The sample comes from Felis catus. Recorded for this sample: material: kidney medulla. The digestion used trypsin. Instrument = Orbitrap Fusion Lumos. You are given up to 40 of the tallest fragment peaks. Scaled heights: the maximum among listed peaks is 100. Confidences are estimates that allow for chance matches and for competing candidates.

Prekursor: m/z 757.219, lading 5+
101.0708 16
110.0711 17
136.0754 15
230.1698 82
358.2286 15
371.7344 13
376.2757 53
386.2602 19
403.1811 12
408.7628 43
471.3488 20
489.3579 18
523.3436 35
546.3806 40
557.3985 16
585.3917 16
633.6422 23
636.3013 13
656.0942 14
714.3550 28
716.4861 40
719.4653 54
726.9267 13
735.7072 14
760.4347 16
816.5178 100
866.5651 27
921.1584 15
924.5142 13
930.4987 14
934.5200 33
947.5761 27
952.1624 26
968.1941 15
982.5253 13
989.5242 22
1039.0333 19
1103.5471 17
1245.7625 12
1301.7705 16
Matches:
1. [+229.1629]-QMM[+15.9949]QVDEHARPQTTLEQLNK[+229.1629]LPPVFK[+229.1629], 0.55
2. [+229.1629]-QM[+15.9949]MQVDEHARPQTTLEQLNK[+229.1629]LPPVFK[+229.1629], 0.30
Same sequence; the site is what is uncertain.
Protein: Acetyl-CoA acyltransferase 2 (ACAA2, A0ABI7Y556) | Taxon: Felis catus | Observed mass: 3781.059 Da
Matched peaks, assuming the first: 376.2757 = y(1)+, 523.3436 = y(2)+, 719.4653 = y(4)+, 816.5178 = y(5)+, 408.7628 = y(5)++, 358.2286 = b(1)+, 636.3013 = b(3)+, 633.6422 = b(14)+++, 714.3550 = b(16)+++, 989.5242 = b(21)+++, 585.3917 = LNK[+229.1629] internal, 101.0708 = immonium Q, 110.0711 = immonium H, 230.1698 = tag ion